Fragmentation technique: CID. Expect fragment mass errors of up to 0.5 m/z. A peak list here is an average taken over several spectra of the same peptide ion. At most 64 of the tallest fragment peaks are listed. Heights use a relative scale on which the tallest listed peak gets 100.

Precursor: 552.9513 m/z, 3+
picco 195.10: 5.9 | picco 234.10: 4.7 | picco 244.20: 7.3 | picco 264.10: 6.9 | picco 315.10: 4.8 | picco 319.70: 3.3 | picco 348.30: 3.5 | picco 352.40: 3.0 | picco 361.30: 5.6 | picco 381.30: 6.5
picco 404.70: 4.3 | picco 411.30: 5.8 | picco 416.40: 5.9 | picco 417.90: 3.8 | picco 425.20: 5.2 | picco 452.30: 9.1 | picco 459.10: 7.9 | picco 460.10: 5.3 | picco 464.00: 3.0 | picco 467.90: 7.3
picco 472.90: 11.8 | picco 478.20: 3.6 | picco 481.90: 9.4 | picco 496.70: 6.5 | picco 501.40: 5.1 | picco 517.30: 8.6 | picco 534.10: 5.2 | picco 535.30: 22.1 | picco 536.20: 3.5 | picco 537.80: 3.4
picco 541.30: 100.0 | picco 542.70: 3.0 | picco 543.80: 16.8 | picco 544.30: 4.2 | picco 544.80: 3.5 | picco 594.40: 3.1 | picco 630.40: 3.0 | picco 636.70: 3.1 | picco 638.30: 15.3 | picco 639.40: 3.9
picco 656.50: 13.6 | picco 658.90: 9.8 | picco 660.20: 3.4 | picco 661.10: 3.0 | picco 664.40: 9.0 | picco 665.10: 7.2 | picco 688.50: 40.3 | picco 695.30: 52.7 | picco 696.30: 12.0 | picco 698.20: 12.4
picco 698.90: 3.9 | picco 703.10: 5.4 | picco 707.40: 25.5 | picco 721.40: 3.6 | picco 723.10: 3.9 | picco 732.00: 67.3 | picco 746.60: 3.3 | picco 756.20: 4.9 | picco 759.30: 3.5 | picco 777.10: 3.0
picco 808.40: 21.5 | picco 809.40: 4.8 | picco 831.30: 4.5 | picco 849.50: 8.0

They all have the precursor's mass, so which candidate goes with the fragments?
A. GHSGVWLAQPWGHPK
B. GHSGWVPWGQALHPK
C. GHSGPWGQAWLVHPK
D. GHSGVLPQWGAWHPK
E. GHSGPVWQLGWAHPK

Answer: E

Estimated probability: 0.99
Interpreted peaks:
244.20,y2
381.30,y3
452.30,y4
638.30,y5
695.30,y6
808.40,y7
688.50,y12++
732.00,y13++
195.10,b2
535.30,b6
721.40,b7
849.50,b8
481.90,b9++
707.40,b13++
517.30,b6-H2O
472.90,b9-H2O++
536.20,b6 13C
639.40,y5 13C
696.30,y6 13C
809.40,y7 13C